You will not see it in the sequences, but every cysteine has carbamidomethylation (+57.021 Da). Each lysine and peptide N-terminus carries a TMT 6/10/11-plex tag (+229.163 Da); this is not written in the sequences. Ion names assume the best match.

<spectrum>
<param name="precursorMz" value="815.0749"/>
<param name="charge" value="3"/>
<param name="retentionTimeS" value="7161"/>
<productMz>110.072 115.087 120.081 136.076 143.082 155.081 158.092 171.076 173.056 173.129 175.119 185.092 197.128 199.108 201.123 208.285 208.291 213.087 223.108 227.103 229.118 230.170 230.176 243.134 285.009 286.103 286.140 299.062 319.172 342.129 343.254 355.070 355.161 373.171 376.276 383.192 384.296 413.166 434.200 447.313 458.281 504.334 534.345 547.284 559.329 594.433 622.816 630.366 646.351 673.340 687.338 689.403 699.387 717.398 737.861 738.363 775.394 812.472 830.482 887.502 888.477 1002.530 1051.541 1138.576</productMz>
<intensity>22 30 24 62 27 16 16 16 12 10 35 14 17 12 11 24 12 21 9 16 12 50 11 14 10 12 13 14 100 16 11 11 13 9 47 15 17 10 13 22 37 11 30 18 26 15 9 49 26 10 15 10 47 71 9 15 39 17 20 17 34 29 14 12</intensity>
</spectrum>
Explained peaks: Y immonium 136.08 | y1-NH3 158.09 | GD internal 173.06 | SL-CO internal 173.13 | y1 175.12 | SL internal 201.12 | EV internal 229.12 | tag ion 230.17 | IE internal 243.13 | LGD internal 286.14 | y3 319.17 | b1 343.25 | SLGD internal 373.17 | y4 434.20 | b2 458.28 | y5 547.28 | b3 559.33 | b4 630.37 | y6 646.35 | a5 689.40 | b5-H2O 699.39 | b5 717.40 | y7 775.39 | b6-H2O 812.47 | b6 830.48 | b7 887.50 | y8 888.48 | b8 1002.53 | y9 1051.54 | y10 1138.58
Best hit: IDTASLGDSTDSYIEVLDGSR
ID confidence: near certain, 99%
Calculated mass: 2442.1965 Da; Explained intensity: 59%; Bonds covered: 17 of 20; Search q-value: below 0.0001; Protein match: Transcription elongation factor SPT6 (SUPT6H, Q7KZ85); Organism: Homo sapiens; Stretches of unproven order: S9-D11, G19-S20

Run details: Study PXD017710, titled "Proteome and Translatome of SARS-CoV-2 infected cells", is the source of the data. Source organism: Homo sapiens. The sample: run type: fraction series; material: cells; fraction: 2. Cleavage enzyme: trypsin. Note that the data were acquired on Q Exactive HF with HCD fragmentation.